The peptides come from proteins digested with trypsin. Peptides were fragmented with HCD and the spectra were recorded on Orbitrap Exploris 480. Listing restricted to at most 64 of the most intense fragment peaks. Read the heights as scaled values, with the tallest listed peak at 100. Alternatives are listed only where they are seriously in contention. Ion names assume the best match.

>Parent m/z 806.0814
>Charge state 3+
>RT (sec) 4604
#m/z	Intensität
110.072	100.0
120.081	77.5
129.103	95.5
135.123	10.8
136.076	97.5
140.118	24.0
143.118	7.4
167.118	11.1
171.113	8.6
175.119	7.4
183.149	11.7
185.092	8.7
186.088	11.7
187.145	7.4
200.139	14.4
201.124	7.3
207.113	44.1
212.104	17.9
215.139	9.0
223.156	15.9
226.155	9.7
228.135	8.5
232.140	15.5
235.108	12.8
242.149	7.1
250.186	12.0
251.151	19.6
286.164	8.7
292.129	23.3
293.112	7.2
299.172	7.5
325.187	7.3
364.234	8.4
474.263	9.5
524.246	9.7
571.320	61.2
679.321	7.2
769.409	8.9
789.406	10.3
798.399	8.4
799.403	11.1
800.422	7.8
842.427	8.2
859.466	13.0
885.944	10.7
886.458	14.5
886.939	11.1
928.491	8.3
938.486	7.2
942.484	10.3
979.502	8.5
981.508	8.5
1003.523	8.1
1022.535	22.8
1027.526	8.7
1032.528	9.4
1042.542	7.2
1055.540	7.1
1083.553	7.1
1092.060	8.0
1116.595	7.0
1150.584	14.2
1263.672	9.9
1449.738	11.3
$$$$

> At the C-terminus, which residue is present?
Lysine, K.

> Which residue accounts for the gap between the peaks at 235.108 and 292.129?
The two peaks differ by 57.021; this matches glycine (G), residue mass 57.021.

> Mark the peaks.
y2 at 250.186; y7 at 859.466; y8 at 1022.535; y9 at 1150.584; y10 at 1263.672; y12 at 1449.738; y14^2 at 842.427; y15^2 at 885.944; y16^2 at 942.484; y18^2 at 1027.526; b2 at 235.108; b3 at 292.129; y1-H2O at 135.123; a2 at 207.113; internal-GAG at 186.088; internal-AGL at 242.149; internal-GAGL at 299.172; imm F at 120.081; imm Y at 136.076

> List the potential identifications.
AYGAGLLSSFGELQYC[+57.0215]LSDK[+6.0201]PK[+6.0201]
Confidence: 99%